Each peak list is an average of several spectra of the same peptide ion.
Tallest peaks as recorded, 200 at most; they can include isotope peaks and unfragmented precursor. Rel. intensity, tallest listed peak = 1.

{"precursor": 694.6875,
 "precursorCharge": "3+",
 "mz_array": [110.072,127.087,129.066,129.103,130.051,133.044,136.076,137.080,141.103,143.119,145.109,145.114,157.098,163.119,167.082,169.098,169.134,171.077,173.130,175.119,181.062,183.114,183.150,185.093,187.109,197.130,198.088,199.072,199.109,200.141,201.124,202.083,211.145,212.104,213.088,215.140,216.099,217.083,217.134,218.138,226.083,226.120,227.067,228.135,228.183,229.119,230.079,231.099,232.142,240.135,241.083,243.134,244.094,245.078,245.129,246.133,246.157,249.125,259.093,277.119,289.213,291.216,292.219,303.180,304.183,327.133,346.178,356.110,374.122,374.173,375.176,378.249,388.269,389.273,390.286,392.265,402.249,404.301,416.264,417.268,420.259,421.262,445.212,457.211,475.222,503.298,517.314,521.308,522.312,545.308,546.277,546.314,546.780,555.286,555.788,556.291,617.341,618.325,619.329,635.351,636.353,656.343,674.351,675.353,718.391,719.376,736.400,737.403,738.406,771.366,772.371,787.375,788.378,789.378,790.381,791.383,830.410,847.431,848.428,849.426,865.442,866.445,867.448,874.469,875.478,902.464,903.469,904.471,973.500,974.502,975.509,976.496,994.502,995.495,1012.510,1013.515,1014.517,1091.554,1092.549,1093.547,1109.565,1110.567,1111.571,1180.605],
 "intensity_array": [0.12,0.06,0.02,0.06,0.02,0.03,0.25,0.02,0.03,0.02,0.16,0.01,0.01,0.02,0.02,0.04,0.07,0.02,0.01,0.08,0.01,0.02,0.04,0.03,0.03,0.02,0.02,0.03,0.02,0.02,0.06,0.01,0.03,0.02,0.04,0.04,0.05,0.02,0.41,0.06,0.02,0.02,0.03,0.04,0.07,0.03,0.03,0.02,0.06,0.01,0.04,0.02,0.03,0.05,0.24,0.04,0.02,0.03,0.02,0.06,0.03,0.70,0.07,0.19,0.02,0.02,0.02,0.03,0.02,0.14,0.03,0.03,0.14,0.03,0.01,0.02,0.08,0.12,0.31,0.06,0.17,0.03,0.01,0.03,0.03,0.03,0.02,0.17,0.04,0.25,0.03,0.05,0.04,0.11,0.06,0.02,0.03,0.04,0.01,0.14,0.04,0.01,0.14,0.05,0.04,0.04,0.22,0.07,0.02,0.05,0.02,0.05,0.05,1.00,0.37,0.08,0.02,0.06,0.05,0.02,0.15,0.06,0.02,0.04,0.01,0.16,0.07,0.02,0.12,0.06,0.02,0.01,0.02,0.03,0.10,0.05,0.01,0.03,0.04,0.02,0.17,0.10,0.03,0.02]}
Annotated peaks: int. AP-CO (141.10); cleaved tag (145.11); int. AP (169.10); int. TN-H2O (198.09); int. DI-CO (201.12); int. ET-H2O (213.09); int. IE-CO (215.14); int. TN (216.10); int. ED-CO (217.08); int. PF-CO (217.13); int. PF-CO+i (218.14); int. ED-H2O (227.07); int. DI (229.12); int. ET (231.10); b1 (232.14); int. EE-H2O (241.08); int. IE (243.13); int. ED (245.08); int. PF (245.13); int. PF+i (246.13); int. FE-CO (249.13); int. EE (259.09); int. FE (277.12); y1 (291.22); y1+i (292.22); b2 (303.18); b2+i (304.18); int. EED-H2O (356.11); int. EED (374.12); int. PFE (374.17); int. PFE+i (375.18); a3 (388.27); a3+i (389.27); y2-H2O (402.25); b3 (416.26); b3+i (417.27); y2 (420.26); y2+i (421.26); int. APFE (445.21); int. PFET (475.22); y3-H2O (503.30); a4 (517.31); y3 (521.31); y3+i (522.31); b4 (545.31); y8-H2O(2+) (546.28); b4+i (546.31); y8-H2O(2+)+i (546.78); y8(2+) (555.29); y8(2+)+i (555.79); y8(2+)+2i (556.29); y4-H2O (617.34); y4-NH3 (618.33); y4-NH3+i (619.33); y4 (635.35); y4+i (636.35); b5-H2O (656.34); b5 (674.35); b5+i (675.35); y5-H2O (718.39); y5-NH3 (719.38); y5 (736.40); y5+i (737.40); y5+2i (738.41); b6-H2O (771.37); b6-H2O+i (772.37); b6 (789.38); b6+i (790.38); b6+2i (791.38); y6-H2O (847.43); y6-H2O+i (848.43); y6-H2O+2i (849.43); y6 (865.44); y6+i (866.45); y6+2i (867.45); a7 (874.47); a7+i (875.48); b7 (902.46); b7+i (903.47); b7+2i (904.47); b8 (973.50); b8+i (974.50); b8+2i (975.51); y7-H2O (994.50); y7-H2O+i (995.50); y7 (1012.51); y7+i (1013.52); y7+2i (1014.52); y8-H2O (1091.55); y8-H2O+i (1092.55); y8-H2O+2i (1093.55); y8 (1109.57); y8+i (1110.57); y8+2i (1111.57); y9 (1180.61)
ID: (+144.10)-SAIEEDIAPFETNTEK(+144.10)
Est. probability: 99%
Other possibilities: none found
Mods: an iTRAQ 4-plex tag on the N-terminus and an iTRAQ 4-plex tag on K16 | Formula: C85[13C]6H144N20[15N]2O33 | Theoretical neutral mass: 2081.0408 Da | Backbone bonds with an ion: 15 of 15

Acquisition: Sample species: Plasmodium falciparum. Note that fragmentation was by HCD.